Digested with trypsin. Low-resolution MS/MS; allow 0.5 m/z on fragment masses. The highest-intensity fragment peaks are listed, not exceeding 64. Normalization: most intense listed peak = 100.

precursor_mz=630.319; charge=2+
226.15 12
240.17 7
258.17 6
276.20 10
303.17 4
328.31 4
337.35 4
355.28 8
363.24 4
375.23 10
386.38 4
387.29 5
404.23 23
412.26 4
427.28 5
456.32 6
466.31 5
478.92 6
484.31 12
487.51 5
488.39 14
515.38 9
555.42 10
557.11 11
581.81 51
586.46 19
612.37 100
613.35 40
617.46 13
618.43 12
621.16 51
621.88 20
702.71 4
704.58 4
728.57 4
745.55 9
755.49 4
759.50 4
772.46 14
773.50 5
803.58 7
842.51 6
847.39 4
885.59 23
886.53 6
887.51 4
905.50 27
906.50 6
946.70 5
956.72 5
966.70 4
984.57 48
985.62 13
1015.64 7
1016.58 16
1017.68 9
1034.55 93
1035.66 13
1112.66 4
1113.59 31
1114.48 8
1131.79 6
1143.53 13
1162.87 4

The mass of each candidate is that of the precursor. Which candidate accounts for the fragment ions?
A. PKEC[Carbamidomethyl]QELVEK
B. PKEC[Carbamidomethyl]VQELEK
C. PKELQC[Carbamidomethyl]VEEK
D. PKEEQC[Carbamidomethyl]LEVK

A

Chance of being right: 0.99
Fragment matches:
1034.55 → y8
581.81 → y9++
621.16 → precursor-H2O++
984.57 → b8
1113.59 → b9
905.50 → y7
885.59 → b7
1016.58 → y8-H2O
488.39 → y4
772.46 → b6
617.46 → y5
1035.66 → y8 13C
985.62 → b8 13C
226.15 → b2
375.23 → y3
276.20 → y2
745.55 → y6
515.38 → b4
1017.68 → y8-H2O 13C
1114.48 → b9 13C
355.28 → b3
886.53 → b7 13C
258.17 → y2-H2O
906.50 → y7 13C
773.50 → b6 13C
755.49 → b6-NH3
337.35 → b3-H2O